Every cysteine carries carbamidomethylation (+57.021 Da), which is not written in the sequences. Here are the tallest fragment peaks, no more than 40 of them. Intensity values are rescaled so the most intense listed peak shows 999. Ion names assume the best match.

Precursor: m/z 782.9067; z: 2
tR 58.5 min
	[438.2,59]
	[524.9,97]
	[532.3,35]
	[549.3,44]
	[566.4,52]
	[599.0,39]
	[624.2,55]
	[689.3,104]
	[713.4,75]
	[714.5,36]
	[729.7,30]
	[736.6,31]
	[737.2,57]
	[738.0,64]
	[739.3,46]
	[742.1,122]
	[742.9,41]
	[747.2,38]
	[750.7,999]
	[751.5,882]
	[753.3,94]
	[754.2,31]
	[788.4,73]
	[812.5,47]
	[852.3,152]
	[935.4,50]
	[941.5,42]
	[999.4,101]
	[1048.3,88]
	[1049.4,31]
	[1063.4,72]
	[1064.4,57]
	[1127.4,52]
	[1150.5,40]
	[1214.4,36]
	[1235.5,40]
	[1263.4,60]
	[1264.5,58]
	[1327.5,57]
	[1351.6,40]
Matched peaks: y5 = 566.4; y6 = 713.4; y7 = 812.5; y8 = 941.5; b5 = 624.2; b6 = 753.3; b7 = 852.3; b8 = 999.4; b9 = 1127.4; b10 = 1214.4; b11 = 1327.5; y5-NH3 = 549.3; y6 isotope = 714.5; b6 isotope = 754.2
Sequence: M(+15.99)R(+6.02)QGEEVFQSLSK(+4.03) (very strong)
Formula: C59[13C]6H103[2H]4N19O23S
Theoretical neutral mass: 1563.7960 Da
Mass error: +1.8 ppm
Share of listed intensity explained: 21%
Bond coverage: 7 of 12
Protein match: Stalled ribosome sensor GCN1 (GCN1, Q92616)
Protein positions: 2622-2634
Organism: Homo sapiens
Precursor neutral mass: 1563.799 Da
Order not fixed by the main ion series: M1-E5, S12-K13

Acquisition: The sample was obtained from Homo sapiens. Recorded for this sample: strain: RPE-1; material: cell lysate; extract: GFP nanotrap immunoprecipitation; silac channels: GFP (light), GFP-SNX3 (medium), GFP-SNX12 (heavy). Digest: trypsin. The mass spectrometer used was LTQ Orbitrap Velos, with CID as the fragmentation method. Fragment tolerance: 0.5 m/z.